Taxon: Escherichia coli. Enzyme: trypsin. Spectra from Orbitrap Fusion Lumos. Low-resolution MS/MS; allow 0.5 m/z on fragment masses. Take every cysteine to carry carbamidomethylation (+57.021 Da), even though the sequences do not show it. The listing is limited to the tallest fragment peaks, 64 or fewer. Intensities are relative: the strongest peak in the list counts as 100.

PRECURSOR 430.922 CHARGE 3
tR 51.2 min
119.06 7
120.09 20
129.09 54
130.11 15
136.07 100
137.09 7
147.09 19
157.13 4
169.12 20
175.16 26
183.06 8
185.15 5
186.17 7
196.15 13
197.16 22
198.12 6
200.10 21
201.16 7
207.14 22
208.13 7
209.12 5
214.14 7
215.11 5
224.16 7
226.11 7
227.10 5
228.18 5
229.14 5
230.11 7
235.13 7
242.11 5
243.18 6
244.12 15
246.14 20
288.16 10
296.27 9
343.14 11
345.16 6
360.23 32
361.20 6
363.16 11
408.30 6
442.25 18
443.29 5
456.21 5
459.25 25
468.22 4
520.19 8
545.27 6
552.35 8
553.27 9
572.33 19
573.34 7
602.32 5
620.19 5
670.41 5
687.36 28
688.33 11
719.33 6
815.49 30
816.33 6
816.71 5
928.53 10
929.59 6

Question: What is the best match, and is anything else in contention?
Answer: YAQIKDIVGKR
Reliability: firm
Runners-up: nothing close

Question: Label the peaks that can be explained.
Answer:
136.07: imm. Y
360.23: y3
815.49: y7
687.36: y6
175.16: y1
459.25: y4
207.14: a2
572.33: y5
442.25: y4-NH3
363.16: b3
343.14: y3-NH3
688.33: y6 isotope
928.53: y8
235.13: b2
573.34: y5 isotope
345.16: b3-H2O
361.20: y3 isotope
816.33: y7 isotope
929.59: y8 isotope
719.33: b6
443.29: y4-NH3 isotope
157.13: y1-H2O

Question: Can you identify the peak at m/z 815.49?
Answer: mz=815.49; ion=y7; description=the last 7 residues (KDIVGKR), charge 1+

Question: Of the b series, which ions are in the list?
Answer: b2, b3 and b6.